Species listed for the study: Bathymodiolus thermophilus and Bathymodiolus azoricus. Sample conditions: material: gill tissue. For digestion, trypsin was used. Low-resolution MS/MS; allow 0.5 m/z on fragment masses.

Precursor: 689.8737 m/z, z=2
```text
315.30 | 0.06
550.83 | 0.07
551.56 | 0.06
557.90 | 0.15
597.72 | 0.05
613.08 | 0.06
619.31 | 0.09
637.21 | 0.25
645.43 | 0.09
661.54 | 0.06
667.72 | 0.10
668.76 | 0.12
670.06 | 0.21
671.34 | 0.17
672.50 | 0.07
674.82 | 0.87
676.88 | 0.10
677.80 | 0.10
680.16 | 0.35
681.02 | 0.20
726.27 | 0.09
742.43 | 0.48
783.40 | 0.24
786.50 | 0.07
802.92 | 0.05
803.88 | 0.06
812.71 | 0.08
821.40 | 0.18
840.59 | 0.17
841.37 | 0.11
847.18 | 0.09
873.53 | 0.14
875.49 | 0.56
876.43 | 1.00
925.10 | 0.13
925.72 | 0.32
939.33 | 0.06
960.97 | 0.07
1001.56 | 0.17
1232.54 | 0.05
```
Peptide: TYIGAMPGSIIQK
P(correct): 99%
Competing matches: none
Modifications: none | Formula: C62H103N15O18S | Calculated mass: 1377.7326 Da | Mass error: +0.2 ppm | Cleavages seen: 6 of 12 | Order not shown by the fragments: T1-Y2, G4-A5, G8-Q12
Assigned peaks: 645.43 y(6)+, 742.43 y(7)+, 873.53 y(8)+, 1001.56 y(10)+, 557.90 y(11)++, 637.21 b(6)+, 1232.54 b(12)+, 619.31 b(6)-H2O+